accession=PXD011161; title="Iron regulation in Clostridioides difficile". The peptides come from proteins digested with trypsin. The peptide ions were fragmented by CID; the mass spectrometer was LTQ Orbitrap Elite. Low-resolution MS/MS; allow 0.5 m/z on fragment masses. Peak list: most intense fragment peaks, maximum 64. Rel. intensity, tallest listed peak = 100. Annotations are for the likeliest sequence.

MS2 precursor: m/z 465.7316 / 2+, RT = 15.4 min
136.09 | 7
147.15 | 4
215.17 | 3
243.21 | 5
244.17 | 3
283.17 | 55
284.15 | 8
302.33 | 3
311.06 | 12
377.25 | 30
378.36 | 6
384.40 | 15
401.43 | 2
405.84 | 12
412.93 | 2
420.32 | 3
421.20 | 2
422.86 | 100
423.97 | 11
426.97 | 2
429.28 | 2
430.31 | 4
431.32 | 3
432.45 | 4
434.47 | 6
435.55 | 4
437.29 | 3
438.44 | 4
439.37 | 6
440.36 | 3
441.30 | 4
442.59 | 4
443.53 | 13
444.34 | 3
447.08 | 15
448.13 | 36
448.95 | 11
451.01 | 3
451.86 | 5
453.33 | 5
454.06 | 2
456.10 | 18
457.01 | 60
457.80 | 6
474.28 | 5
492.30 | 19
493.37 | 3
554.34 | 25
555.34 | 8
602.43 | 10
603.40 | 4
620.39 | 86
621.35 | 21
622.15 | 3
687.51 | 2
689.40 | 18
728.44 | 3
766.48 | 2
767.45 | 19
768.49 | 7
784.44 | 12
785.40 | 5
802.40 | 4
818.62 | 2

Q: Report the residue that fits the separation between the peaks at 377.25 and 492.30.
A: The observed gap, 115.05, agrees with the residue mass of aspartate (D), 115.03.

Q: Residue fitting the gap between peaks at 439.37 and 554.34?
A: Gap 114.97: aspartate (D), residue mass 115.03.

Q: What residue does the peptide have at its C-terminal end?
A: K, that is, lysine.

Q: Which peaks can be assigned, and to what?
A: 147.15 y1 +K | 377.25 y3 +TE | 492.30 y4 +D | 620.39 y5 +K | 767.45 y6 +F | 384.40 y6²⁺ | 439.37 b3 +YFK | 554.34 b4 +D | 784.44 b6 +TE | 474.28 y4-H2O | 602.43 y5-H2O | 766.48 b6-H2O | 283.17 a2 | 311.06 b2 or y5²⁺ | 457.01 parent-H2O²⁺ | 378.36 y3 isotope | 493.37 y4 isotope | 555.34 b4 isotope | 621.35 y5 isotope | 768.49 y6 isotope | 785.40 b6 isotope

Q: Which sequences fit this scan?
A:
1) YFKDTEK: very strong, 99%